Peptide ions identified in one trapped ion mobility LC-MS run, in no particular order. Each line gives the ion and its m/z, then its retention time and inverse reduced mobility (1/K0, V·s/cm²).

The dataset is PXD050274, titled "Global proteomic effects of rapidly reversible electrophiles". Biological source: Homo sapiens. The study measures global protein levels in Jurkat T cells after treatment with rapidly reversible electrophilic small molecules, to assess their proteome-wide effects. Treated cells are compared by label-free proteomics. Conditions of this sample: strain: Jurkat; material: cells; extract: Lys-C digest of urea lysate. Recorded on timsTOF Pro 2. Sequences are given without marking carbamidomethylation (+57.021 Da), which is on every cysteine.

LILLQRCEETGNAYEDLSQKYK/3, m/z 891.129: 31.8 min, 1/K0 1.089
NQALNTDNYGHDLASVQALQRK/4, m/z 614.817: 29.0 min, 1/K0 0.888
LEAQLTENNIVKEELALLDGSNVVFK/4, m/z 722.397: 49.1 min, 1/K0 0.982
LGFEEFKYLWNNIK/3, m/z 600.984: 45.9 min, 1/K0 0.861
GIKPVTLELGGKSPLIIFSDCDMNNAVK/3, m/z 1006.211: 41.8 min, 1/K0 0.984
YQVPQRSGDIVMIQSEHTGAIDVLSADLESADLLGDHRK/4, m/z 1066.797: 41.3 min, 1/K0 1.216
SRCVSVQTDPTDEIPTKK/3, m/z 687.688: 21.9 min, 1/K0 0.925
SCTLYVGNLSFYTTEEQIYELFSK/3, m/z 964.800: 55.6 min, 1/K0 1.043
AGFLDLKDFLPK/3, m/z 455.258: 45.2 min, 1/K0 0.803
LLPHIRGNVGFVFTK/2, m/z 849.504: 32.9 min, 1/K0 1.115
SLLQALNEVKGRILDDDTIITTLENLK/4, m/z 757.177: 53.9 min, 1/K0 0.996
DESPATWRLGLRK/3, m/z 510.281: 27.2 min, 1/K0 0.779
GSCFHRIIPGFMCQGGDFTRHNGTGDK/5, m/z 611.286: 29.6 min, 1/K0 0.869
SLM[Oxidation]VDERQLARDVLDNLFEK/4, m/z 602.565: 46.2 min, 1/K0 0.813
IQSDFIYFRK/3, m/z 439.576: 30.8 min, 1/K0 0.752
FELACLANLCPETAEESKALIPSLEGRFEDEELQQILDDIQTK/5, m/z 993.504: 53.8 min, 1/K0 1.153
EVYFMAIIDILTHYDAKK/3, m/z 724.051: 54.4 min, 1/K0 0.958
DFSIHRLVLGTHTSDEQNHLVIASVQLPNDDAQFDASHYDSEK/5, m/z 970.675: 37.2 min, 1/K0 1.128
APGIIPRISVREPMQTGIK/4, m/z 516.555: 31.7 min, 1/K0 0.869
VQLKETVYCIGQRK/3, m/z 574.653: 24.2 min, 1/K0 0.865
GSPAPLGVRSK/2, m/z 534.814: 17.6 min, 1/K0 0.890
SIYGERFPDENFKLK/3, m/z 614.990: 30.3 min, 1/K0 0.876
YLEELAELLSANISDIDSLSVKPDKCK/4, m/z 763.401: 52.1 min, 1/K0 0.958
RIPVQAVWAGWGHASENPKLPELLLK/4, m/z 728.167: 40.6 min, 1/K0 0.974
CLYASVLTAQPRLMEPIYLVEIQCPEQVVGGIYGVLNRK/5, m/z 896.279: 53.0 min, 1/K0 1.120
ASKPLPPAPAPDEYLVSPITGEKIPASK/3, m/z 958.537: 34.0 min, 1/K0 1.117
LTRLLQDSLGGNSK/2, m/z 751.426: 26.6 min, 1/K0 1.030
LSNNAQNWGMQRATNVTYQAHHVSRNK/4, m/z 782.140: 22.7 min, 1/K0 0.980
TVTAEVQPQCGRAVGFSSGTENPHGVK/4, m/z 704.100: 23.9 min, 1/K0 0.978
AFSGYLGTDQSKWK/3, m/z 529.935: 28.7 min, 1/K0 0.799
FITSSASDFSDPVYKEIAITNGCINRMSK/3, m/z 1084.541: 39.4 min, 1/K0 1.266
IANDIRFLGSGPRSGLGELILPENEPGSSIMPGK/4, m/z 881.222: 41.4 min, 1/K0 1.040
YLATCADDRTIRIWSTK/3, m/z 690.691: 29.7 min, 1/K0 0.957
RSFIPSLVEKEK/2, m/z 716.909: 26.9 min, 1/K0 1.011
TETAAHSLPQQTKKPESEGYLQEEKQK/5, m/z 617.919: 18.7 min, 1/K0 0.893
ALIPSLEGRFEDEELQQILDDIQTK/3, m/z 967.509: 50.5 min, 1/K0 1.026
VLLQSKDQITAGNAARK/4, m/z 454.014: 20.4 min, 1/K0 0.800
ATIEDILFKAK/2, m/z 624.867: 37.5 min, 1/K0 0.965
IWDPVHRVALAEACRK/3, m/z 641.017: 27.0 min, 1/K0 0.906
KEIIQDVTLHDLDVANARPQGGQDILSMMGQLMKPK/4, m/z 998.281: 44.5 min, 1/K0 1.148
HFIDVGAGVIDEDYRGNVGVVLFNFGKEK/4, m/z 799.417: 42.4 min, 1/K0 1.075
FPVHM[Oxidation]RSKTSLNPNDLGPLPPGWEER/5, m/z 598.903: 33.1 min, 1/K0 0.876
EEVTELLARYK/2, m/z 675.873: 32.6 min, 1/K0 1.000
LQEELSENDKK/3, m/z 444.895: 16.4 min, 1/K0 0.744